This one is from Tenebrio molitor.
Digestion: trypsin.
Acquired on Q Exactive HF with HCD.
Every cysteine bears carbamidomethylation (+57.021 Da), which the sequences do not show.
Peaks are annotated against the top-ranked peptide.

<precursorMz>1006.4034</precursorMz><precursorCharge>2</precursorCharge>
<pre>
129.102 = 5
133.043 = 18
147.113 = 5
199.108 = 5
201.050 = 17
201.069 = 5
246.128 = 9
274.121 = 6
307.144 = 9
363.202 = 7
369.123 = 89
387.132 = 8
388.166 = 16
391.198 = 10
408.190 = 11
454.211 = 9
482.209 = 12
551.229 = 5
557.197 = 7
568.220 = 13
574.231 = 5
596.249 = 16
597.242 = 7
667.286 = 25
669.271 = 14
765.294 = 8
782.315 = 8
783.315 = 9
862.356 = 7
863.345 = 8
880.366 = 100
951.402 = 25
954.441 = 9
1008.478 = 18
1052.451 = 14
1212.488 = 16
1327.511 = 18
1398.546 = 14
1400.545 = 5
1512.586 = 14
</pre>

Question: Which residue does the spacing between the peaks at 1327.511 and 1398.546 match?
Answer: The gap is 71.035, which matches alanine (A), residue mass 71.037.

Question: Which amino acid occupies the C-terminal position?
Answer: Lysine, i.e. K.

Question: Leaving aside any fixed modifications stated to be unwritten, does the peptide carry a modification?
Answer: No modification to report.

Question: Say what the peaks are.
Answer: y1 (147.113), y2 (307.144), y3 (408.190), y4 (568.220), y5 (669.271), y6 (783.315), y7 (880.366), y8 (951.402), y9 (1052.451), y10 (1212.488), y11 (1327.511), y12 (1398.546), y13 (1512.586), b3 (387.132), y1-H2O (129.102), y6-H2O (765.294), y7-H2O (862.356), y7-NH3 (863.345), b3-H2O (369.123), b4-H2O (482.209), b5-H2O (596.249), b5-NH3 (597.242), b6-H2O (667.286), b7-H2O (782.315), a2 (199.108), internal-CL-CO (246.128), internal-CL (274.121), internal-CLN (388.166), internal-PNTCT (574.231), imm. C(cam) (133.043)

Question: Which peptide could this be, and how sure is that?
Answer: EPCLNADCTAPNTCTCK
How sure: confident, 99%

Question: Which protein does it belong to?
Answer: EMI domain-containing protein (GEV33_009888, A0A8J6LBA3), residues 767 to 783 (shared; other genes: 1).

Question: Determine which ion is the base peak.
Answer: m/z 880.366: y7, the last 7 residues (PNTCTCK), charge 1+.

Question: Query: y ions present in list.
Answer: y1, y2, y3, y4, y5, y6, y7, y8, y9, y10, y11, y12 and y13.